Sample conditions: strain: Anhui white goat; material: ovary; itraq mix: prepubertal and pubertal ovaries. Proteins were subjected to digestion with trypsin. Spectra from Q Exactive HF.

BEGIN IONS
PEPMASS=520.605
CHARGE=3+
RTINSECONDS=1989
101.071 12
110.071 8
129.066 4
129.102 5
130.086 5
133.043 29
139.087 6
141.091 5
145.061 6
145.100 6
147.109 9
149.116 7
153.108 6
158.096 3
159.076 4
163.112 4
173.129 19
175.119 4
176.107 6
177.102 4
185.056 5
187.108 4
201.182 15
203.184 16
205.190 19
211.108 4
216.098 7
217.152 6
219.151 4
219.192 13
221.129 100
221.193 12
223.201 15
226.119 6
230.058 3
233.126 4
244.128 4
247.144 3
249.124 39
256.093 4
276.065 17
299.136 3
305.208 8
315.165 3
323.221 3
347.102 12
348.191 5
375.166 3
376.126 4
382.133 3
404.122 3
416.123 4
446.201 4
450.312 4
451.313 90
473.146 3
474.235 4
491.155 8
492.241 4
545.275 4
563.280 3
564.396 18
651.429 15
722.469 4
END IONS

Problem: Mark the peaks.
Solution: 451.313: y1, 564.396: y2, 651.429: y3, 722.469: y4, 249.124: b2, 348.191: b3, 492.241: b5, 563.280: b6, 474.235: b5-18, 545.275: b6-18, 221.129: a2, 101.071: int. GA-28, 129.066: int. GA, 145.061: int. SG, 159.076: int. AS, 187.108: int. VS, 216.098: int. SGA, 226.119: int. VSG-18, 244.128: int. VSG, 247.144: int. FV, 276.065: int. C[Carbamidomethyl]D, 315.165: int. VSGA, 347.102: int. AC[Carbamidomethyl]D, 376.126: int. SGAC[Carbamidomethyl], 404.122: int. GAC[Carbamidomethyl]D, 133.043: immonium C(cam), 305.208: tag ion

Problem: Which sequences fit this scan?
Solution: TFVSGAC[Carbamidomethyl]DASIK[iTRAQ8plex] 99%

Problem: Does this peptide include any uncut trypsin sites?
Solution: No, none.

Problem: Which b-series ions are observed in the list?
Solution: b2, b3, b5 and b6.

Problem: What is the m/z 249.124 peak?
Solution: Ion b2 is the peak at m/z 249.124: the first 2 residues (TF), charge 1+.

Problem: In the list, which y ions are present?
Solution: y1, y2, y3 and y4.